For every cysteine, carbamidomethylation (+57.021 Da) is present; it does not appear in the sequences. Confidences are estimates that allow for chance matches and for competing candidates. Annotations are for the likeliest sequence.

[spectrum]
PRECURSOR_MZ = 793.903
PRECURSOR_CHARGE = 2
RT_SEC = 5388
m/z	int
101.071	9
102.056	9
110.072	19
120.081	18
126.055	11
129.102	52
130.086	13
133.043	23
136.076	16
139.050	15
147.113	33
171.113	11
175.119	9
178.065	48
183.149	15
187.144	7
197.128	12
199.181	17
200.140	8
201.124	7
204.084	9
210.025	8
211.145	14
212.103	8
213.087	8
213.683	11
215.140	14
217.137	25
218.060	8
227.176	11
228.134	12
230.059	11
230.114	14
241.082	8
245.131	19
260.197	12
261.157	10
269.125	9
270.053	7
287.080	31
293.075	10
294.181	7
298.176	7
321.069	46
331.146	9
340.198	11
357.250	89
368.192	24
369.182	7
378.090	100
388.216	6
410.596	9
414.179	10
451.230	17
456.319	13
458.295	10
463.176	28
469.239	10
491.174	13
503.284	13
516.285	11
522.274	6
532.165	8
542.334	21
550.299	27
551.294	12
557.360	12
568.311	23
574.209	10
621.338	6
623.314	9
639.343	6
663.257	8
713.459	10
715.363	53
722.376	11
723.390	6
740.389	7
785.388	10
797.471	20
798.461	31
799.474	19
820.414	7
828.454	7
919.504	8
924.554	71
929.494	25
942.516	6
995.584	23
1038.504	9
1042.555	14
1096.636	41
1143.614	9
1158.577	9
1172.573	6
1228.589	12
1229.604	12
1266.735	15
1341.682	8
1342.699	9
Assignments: b3 (378.09) | y3 (357.25) | y9 (924.55) | y1-H2O (129.10) | b2 (321.07) | y11 (1096.64) | y1 (147.11) | a4 (463.18) | PNGV internal (368.19) | PNGVTV internal (568.31) | y10 (995.58) | a1 (133.04) | y13 (1266.74) | y4 (456.32) | y1-NH3 (130.09) | b4 (491.17) | y5 (557.36) | y2 (260.20) | b5-H2O (574.21) | p-NH3^2 (785.39) | a2 (293.08) | PNGVT internal (469.24) | y7 (713.46) | CGL internal (331.15) | PNG internal (269.13) | b6 (663.26) | TVP internal (298.18)
Suggested sequence: CCGLTAPNGVTVPLK
Match confidence: 99%
PTMs: only the fixed ones
Monoisotopic mass: 1585.7956 Da
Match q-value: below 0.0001
Precursor neutral mass: 1585.791 Da

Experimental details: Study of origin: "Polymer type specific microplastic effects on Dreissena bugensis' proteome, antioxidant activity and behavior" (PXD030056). Sampled organism(s): Dreissena rostriformis bugensis. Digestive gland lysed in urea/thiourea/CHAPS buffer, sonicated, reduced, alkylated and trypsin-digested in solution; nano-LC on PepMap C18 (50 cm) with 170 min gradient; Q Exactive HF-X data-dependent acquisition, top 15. Digested with trypsin. MS used: Q Exactive HF-X.